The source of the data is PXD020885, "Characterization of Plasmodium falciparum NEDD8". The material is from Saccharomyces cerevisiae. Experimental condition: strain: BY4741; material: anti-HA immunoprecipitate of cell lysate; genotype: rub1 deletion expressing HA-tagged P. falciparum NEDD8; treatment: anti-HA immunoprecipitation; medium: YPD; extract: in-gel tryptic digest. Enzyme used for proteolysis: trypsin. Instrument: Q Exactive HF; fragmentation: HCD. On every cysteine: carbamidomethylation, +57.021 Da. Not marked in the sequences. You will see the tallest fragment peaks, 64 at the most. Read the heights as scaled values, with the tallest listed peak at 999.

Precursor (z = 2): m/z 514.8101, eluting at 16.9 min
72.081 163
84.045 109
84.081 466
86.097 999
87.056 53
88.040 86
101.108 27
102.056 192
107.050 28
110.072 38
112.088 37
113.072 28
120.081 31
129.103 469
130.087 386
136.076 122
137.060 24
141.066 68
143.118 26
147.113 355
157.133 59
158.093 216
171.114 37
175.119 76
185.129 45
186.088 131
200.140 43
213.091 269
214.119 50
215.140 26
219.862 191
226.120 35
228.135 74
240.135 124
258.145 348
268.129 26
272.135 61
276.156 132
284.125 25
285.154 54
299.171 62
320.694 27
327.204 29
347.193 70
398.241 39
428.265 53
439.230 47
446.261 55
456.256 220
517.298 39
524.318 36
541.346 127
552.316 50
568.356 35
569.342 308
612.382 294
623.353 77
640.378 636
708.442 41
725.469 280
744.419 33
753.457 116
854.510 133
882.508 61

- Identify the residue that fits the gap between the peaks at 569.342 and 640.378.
  Subtraction gives 71.036, which matches the residue mass of alanine (A) (71.037).

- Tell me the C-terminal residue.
  Lysine, K.

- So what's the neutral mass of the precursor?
  (m/z − 1.00728) × 2 = 1027.606 Da.

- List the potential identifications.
  * RDALIAIEK, near certain

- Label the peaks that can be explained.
  imm(L/I) 86.097 | b6 640.378 | y1-H2O 129.103 | imm(K-NH3) 84.081 | y1-NH3 130.087 | y1 147.113 | y2-H2O 258.145 | b5 569.342 | a6 612.382 | a7 725.469 | b4 456.256 | imm(E) 102.056 | y8-H2O 854.510 | y2 276.156 | a5 541.346 | b7 753.457 | imm(E-H2O) 84.045 | imm(D) 88.040 | b6-NH3 623.353 | b8 882.508 | b2 272.135 | int. AL-CO 157.133 | a4 428.265 | b5-NH3 552.316 | b4-NH3 439.230 | int. AL 185.129 | imm(R-NH3) 112.088 | b6 2+ 320.694 | imm(K) 101.108

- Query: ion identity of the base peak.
  It is imm(L/I) at m/z 86.097: the immonium ion of leucine or isoleucine.

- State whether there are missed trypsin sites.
  Number missed: 1, directly after R1.